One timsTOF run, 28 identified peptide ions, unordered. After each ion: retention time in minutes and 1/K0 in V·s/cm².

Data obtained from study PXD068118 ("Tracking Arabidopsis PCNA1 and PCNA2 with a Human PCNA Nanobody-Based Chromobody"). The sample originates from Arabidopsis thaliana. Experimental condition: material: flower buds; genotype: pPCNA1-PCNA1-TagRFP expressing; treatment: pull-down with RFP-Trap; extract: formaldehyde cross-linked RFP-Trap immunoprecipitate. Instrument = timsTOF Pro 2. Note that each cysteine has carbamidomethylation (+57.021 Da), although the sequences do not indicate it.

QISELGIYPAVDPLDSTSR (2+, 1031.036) RT 66.3 min; 1/K0 = 1.174
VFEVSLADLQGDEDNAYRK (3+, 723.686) RT 56.1 min; 1/K0 = 0.888
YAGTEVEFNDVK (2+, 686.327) RT 29.7 min; 1/K0 = 0.961
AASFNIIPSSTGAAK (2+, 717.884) RT 44.2 min; 1/K0 = 0.957
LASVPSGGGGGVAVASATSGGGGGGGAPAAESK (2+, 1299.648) RT 27.4 min; 1/K0 = 1.218
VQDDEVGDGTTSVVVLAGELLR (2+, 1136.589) RT 77.6 min; 1/K0 = 1.222
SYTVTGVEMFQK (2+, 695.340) RT 44.9 min; 1/K0 = 0.964
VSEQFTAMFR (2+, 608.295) RT 49.5 min; 1/K0 = 0.899
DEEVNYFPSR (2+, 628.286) RT 28.7 min; 1/K0 = 0.908
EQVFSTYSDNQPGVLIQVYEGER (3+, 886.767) RT 65.2 min; 1/K0 = 0.991
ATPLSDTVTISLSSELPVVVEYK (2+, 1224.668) RT 76.1 min; 1/K0 = 1.214
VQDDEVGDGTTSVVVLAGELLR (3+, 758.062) RT 77.6 min; 1/K0 = 0.998
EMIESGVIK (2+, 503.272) RT 27.4 min; 1/K0 = 0.832
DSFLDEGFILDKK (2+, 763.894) RT 62.1 min; 1/K0 = 1.048
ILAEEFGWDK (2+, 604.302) RT 50.4 min; 1/K0 = 0.891
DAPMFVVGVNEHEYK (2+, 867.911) RT 45.6 min; 1/K0 = 1.086
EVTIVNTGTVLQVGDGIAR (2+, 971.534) RT 63.1 min; 1/K0 = 1.154
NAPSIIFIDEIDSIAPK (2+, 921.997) RT 76.9 min; 1/K0 = 1.138
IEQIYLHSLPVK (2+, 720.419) RT 46.0 min; 1/K0 = 0.990
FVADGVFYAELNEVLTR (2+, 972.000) RT 77.1 min; 1/K0 = 1.158
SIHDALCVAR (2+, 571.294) RT 21.3 min; 1/K0 = 0.873
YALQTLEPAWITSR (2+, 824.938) RT 66.1 min; 1/K0 = 1.039
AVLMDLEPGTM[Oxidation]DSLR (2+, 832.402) RT 53.1 min; 1/K0 = 1.046
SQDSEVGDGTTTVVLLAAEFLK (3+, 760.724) RT 79.8 min; 1/K0 = 0.993
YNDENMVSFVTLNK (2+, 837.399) RT 56.8 min; 1/K0 = 1.052
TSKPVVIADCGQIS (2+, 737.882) RT 28.3 min; 1/K0 = 1.004
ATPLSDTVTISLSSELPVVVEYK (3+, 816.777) RT 76.1 min; 1/K0 = 1.042
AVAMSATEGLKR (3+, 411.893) RT 17.5 min; 1/K0 = 0.759